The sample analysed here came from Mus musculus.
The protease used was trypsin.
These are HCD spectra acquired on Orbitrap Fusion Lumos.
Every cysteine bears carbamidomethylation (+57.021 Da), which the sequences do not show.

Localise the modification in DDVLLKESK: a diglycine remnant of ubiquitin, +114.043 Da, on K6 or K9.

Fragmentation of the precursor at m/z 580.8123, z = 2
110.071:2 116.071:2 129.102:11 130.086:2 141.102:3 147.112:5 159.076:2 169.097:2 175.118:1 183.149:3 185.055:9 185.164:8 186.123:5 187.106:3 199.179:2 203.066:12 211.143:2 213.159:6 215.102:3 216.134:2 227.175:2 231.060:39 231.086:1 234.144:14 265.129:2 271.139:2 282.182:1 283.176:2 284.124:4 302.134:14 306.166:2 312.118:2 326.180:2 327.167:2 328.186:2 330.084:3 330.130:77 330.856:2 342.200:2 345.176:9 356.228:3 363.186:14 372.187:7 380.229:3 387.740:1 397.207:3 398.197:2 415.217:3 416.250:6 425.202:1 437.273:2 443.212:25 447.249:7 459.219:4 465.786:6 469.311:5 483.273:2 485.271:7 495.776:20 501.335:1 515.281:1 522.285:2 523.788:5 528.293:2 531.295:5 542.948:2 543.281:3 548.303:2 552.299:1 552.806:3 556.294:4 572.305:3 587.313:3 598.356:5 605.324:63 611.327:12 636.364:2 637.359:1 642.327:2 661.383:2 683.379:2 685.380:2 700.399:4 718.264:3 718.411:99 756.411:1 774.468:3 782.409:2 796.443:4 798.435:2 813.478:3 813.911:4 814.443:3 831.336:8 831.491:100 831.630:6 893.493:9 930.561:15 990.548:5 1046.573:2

DDVLLK(+114.04)ESK, modified at K6. Placement on K6 fits y1 at 147.112, y2 at 234.144 and y3 at 363.186; placement on K9 does not.

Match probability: 0.99
Peak identities: y6 at 831.491 | y5 at 718.411 | b3 at 330.130 | y4 at 605.324 | b2 at 231.060 | b4 at 443.212 | y7 at 930.561 | a3 at 302.134 | y3 at 363.186 | y2 at 234.144 | a2 at 203.066 | y1-H2O at 129.102 | y3-H2O at 345.176 | int(VL-CO) at 185.164 | int(LK(+114.04)E) at 485.271 | int(K(+114.04)E) at 372.187 | int(VL) at 213.159 | y6^2+ at 416.250 | y7^2+ at 465.786 | y1 at 147.112 | int(LLK(+114.04)E) at 598.356 | int(LLK(+114.04)) at 469.311 | y5-H2O at 700.399 | b5 at 556.294 | int(K(+114.04)ES) at 459.219 | precursor-NH3^2+ at 572.305 | y6-H2O at 813.478 | y4-H2O at 587.313 | int(DV-CO) at 187.106 | a4 at 415.217 | int(LK(+114.04)) at 356.228 | int(DV) at 215.102 | y1-NH3 at 130.086 | b3-H2O at 312.118 | int(DVL) at 328.186 | b6 at 798.435 | y2-H2O at 216.134 | int(LL) at 227.175 | int(LL-CO) at 199.179 | b4-H2O at 425.202
Apparently also in the isolation window: GTGKPSRPSKPTVAM(+15.99)DPIAPPGKPQNPR, charge 5, m/z 580.31; its peaks: b2 at 159.076 | y1 at 175.118 | y5 at 611.327 | y7 at 796.443 | y8 at 893.493 | y9 at 990.548